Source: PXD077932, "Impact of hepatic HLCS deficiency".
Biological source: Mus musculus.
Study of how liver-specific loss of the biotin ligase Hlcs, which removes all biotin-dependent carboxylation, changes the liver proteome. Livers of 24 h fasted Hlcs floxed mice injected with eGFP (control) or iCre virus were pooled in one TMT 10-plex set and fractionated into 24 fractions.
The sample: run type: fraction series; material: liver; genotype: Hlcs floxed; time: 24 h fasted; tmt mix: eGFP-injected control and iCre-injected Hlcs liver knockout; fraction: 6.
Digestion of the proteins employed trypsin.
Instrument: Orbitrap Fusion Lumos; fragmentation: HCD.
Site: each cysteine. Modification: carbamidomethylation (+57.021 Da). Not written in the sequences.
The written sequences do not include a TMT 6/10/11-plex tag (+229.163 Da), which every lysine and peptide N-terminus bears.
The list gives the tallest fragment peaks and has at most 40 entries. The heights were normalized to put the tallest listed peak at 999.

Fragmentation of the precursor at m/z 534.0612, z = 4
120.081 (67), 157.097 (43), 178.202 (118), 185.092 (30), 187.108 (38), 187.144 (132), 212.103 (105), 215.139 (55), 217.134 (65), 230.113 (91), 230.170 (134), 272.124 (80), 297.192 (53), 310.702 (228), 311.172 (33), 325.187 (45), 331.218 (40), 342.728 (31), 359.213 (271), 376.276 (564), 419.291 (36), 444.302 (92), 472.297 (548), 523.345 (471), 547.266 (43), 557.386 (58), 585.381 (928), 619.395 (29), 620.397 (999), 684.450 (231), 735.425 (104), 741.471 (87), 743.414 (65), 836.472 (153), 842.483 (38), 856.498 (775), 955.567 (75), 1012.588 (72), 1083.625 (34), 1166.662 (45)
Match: EILVGDVGATITDPFK
How sure: 99%
Also possible: none
Calculated mass: 2132.2135 Da | Share of listed intensity explained: 91% | Bonds covered: 14 of 15 | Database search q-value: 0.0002 | Species: Mus musculus | Residues the ladder does not order: T10-I11
Peak assignments:
* 376.276 = y1
* 523.345 = y2
* 620.397 = y3
* 310.702 = y3++
* 735.425 = y4
* 836.472 = y5
* 359.213 = b1
* 472.297 = b2
* 585.381 = b3
* 684.450 = b4
* 741.471 = b5
* 856.498 = b6
* 955.567 = b7
* 1012.588 = b8
* 1083.625 = b9
* 1166.662 = b10-H2O
* 331.218 = a1
* 444.302 = a2
* 557.386 = a3
* 157.097 = int. VG
* 187.144 = int. TI-CO
* 212.103 = int. GAT-H2O
* 215.139 = int. TI
* 230.113 = int. GAT
* 272.124 = int. VGD
* 120.081 = immonium F
* 230.170 = tag ion